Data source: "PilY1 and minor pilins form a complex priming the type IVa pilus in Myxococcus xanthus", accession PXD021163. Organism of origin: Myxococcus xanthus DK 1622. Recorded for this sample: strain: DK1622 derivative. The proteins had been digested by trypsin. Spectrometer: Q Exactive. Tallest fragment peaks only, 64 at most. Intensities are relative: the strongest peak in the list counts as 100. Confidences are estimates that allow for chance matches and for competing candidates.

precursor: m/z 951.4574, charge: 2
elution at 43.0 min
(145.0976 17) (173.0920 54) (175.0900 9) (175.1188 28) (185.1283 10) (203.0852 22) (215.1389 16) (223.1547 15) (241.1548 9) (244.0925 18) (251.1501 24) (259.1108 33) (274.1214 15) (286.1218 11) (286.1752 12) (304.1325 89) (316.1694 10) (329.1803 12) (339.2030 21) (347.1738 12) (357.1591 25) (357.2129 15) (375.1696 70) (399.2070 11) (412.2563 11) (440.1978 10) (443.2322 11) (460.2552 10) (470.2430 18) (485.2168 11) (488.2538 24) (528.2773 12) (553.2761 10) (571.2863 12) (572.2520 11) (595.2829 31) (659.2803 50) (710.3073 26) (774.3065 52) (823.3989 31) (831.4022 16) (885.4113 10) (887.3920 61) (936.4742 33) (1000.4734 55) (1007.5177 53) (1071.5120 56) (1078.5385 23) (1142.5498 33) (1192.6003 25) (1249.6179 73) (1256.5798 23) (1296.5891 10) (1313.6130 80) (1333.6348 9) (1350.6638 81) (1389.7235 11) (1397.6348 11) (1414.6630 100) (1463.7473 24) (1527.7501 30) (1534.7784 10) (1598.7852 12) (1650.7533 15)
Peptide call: TAMALTGNAALLDSSYM[Oxidation]R
Confidence in the match: 99%
Calculated monoisotopic mass: 1900.9023 Da | Error: -1.1 ppm | Matched intensity: 83% | Cleavages seen: 14 of 17 | From protein: Patatin-like phospholipase family protein (MXAN_4295, Q1D4F3) | Residues: 94-111 | Protein's organism: Myxococcus xanthus | Neutral mass: 1900.900 Da | Order not shown by the fragments: T1-A2, G7-N8, Y16-M17
Ions assigned: a2 = 145.10; b2 = 173.09; internal AM-CO = 175.09; y1 = 175.12; internal AL = 185.13; internal AM = 203.09; internal LT = 215.14; internal AMA = 274.12; b3-H2O = 286.12; internal ALT = 286.18; b3 = 304.13; internal MAL = 316.17; a4 = 347.17; b4-H2O = 357.16; b4 = 375.17; a5 = 460.26; b5-H2O = 470.24; y3 = 485.22; b5 = 488.25; b6-H2O = 571.29; y4 = 572.25; y5-CH4SO = 595.28; y5 = 659.28; y6-CH4SO = 710.31; y6 = 774.31; y7-CH4SO = 823.40; b9 = 831.40; b10-NH3 = 885.41; y7 = 887.39; y8-CH4SO = 936.47; y8 = 1000.47; y9-CH4SO = 1007.52; y9 = 1071.51; y10 = 1142.55; y11-CH4SO = 1192.60; y12-CH4SO = 1249.62; y12-NH3 = 1296.59; y12 = 1313.61; y13-CH4SO = 1350.66; y13-NH3 = 1397.63; y13 = 1414.66; y14-CH4SO = 1463.75; y14 = 1527.75; y15-CH4SO = 1534.78; y15 = 1598.79